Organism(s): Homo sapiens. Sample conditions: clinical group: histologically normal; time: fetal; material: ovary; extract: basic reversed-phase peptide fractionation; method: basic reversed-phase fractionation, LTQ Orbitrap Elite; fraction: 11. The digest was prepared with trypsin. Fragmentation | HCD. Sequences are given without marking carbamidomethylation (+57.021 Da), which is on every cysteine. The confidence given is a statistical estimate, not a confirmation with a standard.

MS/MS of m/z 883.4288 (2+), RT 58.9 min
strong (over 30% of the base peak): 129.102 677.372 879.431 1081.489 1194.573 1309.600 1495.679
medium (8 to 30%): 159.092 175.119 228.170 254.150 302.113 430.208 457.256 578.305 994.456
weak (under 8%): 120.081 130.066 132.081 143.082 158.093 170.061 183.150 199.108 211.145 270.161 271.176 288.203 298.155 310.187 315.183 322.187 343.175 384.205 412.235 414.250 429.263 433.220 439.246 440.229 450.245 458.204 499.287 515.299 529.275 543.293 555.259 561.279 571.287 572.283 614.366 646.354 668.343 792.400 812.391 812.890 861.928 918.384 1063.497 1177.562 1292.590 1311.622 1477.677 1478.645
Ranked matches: {"[Carbamyl]-VKWDISDSDVQQFR": 0.99}
Calculated monoisotopic mass: 1764.8431 Da
Precursor error: -0.0 ppm
Explained intensity: 68%
Protein: Collagen alpha-1(XIV) chain (COL14A1, Q05707)
Taxon: Homo sapiens
Precursor neutral mass: 1764.843 Da
Order taken from the database: none
Identified fragments:
120.081 → imm. F
143.082 → b1
158.093 → y1-NH3
159.092 → imm. W
175.119 → y1
254.150 → b2-NH3
271.176 → b2
302.113 → internal-WD
315.183 → internal-KW
322.187 → y2
429.263 → a3
430.208 → internal-KWD
433.220 → y3-NH3
439.246 → b3-H2O
440.229 → b3-NH3
450.245 → y3
457.256 → b3
543.293 → internal-KWDI
555.259 → b4-NH3
561.279 → y4-NH3
572.283 → b4
578.305 → y4
668.343 → b5-NH3
677.372 → y5
792.400 → y6
812.391 → y13++
812.890 → y13++ M+1
879.431 → y7
994.456 → y8
1081.489 → y9
1194.573 → y10
1309.600 → y11
1477.677 → y12-H2O
1478.645 → y12-NH3
1495.679 → y12